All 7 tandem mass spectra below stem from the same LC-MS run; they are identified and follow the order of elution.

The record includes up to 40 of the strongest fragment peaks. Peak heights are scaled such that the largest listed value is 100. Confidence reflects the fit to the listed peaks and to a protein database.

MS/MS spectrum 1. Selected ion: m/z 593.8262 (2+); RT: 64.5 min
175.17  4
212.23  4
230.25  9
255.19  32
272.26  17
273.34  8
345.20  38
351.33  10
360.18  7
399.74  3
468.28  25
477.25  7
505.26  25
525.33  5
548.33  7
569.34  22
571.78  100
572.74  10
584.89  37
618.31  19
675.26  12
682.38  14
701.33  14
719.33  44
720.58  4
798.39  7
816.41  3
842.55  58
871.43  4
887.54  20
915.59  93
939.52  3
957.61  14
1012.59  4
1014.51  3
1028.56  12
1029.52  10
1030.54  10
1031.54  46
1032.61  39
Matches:
#1 [TMT6plex]-DC[Carbamidomethyl]ITPVPR 99%
Stretches of unproven order: none
Explained peaks: 175.17 [y(1)], 255.19 [y(2)-NH3], 272.26 [y(2)], 345.20 [b(1)], 468.28 [y(4)], 477.25 [a(2)], 505.26 [b(2)], 569.34 [y(5)], 584.89 [p-H2O++], 618.31 [b(3)], 682.38 [y(6)], 701.33 [b(4)-H2O], 719.33 [b(4)], 798.39 [b(5)-H2O], 816.41 [b(5)], 842.55 [y(7)], 887.54 [a(6)], 915.59 [b(6)], 1012.59 [b(7)]

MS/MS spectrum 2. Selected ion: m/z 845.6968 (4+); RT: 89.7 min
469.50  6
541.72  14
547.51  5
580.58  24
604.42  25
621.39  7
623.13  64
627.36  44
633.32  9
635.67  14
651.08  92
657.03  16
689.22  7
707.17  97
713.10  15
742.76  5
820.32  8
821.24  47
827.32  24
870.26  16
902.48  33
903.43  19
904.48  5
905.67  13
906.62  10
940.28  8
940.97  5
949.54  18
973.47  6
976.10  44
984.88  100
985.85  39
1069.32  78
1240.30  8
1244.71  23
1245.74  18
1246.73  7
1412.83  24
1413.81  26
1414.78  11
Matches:
#1 [TMT6plex]-ALQLQTAASRPTTAVASAPAPSSAPSADEVER 90%
Stretches of unproven order: A1-R10, P11-V15, P19-A20, P21-S23, P25-R32
Explained peaks: 623.13 [y(12)++], 635.67 [b(10)++], 707.17 [y(14)++], 742.76 [y(15)++], 870.26 [b(15)++], 902.48 [y(8)], 903.43 [y(8) isotope], 905.67 [b(16)++], 940.28 [b(17)-H2O++], 949.54 [b(17)++], 973.47 [y(9)], 984.88 [b(18)++], 1244.71 [y(12)], 1245.74 [y(12) isotope], 1412.83 [y(14)], 1413.81 [y(14) isotope]

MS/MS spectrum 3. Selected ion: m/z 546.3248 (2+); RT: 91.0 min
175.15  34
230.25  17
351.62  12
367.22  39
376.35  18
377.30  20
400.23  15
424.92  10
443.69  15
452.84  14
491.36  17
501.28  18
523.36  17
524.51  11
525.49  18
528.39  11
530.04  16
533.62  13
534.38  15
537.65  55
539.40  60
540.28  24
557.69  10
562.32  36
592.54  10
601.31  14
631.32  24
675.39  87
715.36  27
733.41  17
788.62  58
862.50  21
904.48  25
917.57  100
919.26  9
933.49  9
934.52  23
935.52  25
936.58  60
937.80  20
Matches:
#1 [TMT6plex]-FNAILER 99%
Stretches of unproven order: none
Explained peaks: 175.15 [y(1)], 377.30 [b(1)], 400.23 [y(3)-NH3], 491.36 [b(2)], 534.38 [a(3)], 537.65 [p-H2O++], 562.32 [b(3)], 601.31 [y(5)], 675.39 [b(4)], 715.36 [y(6)], 788.62 [b(5)], 917.57 [b(6)]

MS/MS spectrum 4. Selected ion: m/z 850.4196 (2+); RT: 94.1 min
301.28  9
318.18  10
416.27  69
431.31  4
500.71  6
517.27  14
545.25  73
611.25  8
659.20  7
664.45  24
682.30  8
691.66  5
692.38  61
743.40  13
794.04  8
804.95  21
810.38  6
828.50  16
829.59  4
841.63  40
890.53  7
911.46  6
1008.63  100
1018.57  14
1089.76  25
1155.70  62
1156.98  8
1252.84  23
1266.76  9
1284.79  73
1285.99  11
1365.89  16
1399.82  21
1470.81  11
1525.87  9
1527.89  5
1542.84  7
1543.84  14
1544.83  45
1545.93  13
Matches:
#1 [TMT6plex]-ADEFPTQAYIC[Carbamidomethyl]R 99%
Stretches of unproven order: none
Explained peaks: 301.28 [b(1)], 318.18 [y(2)-NH3], 416.27 [b(2)], 431.31 [y(3)-NH3], 517.27 [a(3)], 545.25 [b(3)], 611.25 [y(4)], 664.45 [a(4) or y(5)-H2O], 682.30 [y(5)], 691.66 [y(11)-H2O++], 692.38 [b(4)], 810.38 [y(6)], 841.63 [p-H2O++], 890.53 [b(6)], 911.46 [y(7)], 1008.63 [y(8)], 1018.57 [b(7)], 1089.76 [b(8)], 1155.70 [y(9)], 1252.84 [b(9)], 1266.76 [y(10)-H2O], 1284.79 [y(10)], 1285.99 [y(10) isotope], 1365.89 [b(10)], 1399.82 [y(11)], 1525.87 [b(11)]

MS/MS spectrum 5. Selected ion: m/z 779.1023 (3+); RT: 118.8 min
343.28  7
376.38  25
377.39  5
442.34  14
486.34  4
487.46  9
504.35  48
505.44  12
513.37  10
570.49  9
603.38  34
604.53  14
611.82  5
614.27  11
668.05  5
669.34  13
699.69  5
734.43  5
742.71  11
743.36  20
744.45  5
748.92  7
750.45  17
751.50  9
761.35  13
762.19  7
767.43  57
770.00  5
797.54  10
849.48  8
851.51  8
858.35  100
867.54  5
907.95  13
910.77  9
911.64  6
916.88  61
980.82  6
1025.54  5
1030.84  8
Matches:
#1 [TMT6plex]-VQIVQLDEENSTFVQK[TMT6plex] 99%
Stretches of unproven order: V1-I3, L6-D7, E8-N10
Explained peaks: 376.38 [y(1)], 377.39 [y(1) isotope], 486.34 [y(2)-H2O], 504.35 [y(2)], 505.44 [y(2) isotope], 513.37 [b(7)++], 570.49 [b(3)], 603.38 [y(3)], 604.53 [y(3) isotope], 669.34 [b(4)], 699.69 [b(10)++], 743.36 [b(11)++], 750.45 [y(4)], 751.50 [y(4) isotope], 770.00 [y(11)++], 797.54 [b(5)], 851.51 [y(5)], 907.95 [b(14)-H2O++ or b(14)-NH3++], 916.88 [b(14)++], 980.82 [b(15)++], 1025.54 [b(7)]

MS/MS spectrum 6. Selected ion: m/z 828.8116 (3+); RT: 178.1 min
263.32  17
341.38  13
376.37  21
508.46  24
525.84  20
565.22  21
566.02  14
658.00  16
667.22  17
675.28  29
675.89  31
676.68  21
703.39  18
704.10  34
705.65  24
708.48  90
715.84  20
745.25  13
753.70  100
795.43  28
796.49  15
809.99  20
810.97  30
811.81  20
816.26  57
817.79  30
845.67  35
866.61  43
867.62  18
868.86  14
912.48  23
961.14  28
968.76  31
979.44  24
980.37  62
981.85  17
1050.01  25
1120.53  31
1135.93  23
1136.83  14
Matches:
#1 [TMT6plex]-ALGLPALAINWGVLAETGYVAR 90%
Stretches of unproven order: A1-I9, N10-W11, E16-T17, Y19-V20, A21-R22
Explained peaks: 508.46 [y(4)], 565.22 [y(5)], 675.89 [b(11)++], 704.10 [b(12)++], 753.70 [b(13)++], 795.43 [y(7)], 796.49 [y(7) isotope], 845.67 [b(15)++], 866.61 [y(8)], 867.62 [y(8) isotope], 979.44 [y(9)], 980.37 [b(18)-H2O++], 1050.01 [b(9)], 1120.53 [b(20)++], 1135.93 [y(11) or a(10)]

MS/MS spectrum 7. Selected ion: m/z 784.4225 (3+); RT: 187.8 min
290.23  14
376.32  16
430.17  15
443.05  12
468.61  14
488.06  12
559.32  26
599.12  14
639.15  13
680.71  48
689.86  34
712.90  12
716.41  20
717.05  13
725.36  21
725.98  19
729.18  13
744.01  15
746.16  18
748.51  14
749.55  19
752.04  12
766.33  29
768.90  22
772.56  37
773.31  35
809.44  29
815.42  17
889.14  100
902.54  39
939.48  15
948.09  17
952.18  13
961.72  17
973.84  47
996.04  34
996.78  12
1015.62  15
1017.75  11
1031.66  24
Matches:
#1 [TMT6plex]-LTALFAEC[Carbamidomethyl]GSVASVEILADR 90%
Stretches of unproven order: L1-V11, E15-I16, D19-R20
Explained peaks: 290.23 [y(2)], 689.86 [b(11)++], 716.41 [y(6)], 725.36 [b(12)++], 768.90 [b(13)++], 809.44 [b(14)-H2O++], 815.42 [y(7)], 902.54 [y(8)], 939.48 [b(16)++], 973.84 [y(9)], 996.04 [b(17)++], 1031.66 [b(18)++]

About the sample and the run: Organism: Paratrimastix pyriformis. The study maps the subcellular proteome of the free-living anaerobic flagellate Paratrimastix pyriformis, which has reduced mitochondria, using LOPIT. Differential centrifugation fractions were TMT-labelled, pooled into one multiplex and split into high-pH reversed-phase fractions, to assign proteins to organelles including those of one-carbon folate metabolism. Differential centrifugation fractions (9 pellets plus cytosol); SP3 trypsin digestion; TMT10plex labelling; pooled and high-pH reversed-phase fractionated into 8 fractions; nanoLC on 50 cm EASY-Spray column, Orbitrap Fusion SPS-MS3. Recorded for this sample: material: cells; tmt channels: differential centrifugation subcellular fractions (LOPIT). The proteins underwent trypsin digestion. For these measurements the instrument was Orbitrap Fusion and fragmentation was done by CID. Fragment tolerance: 0.5 m/z.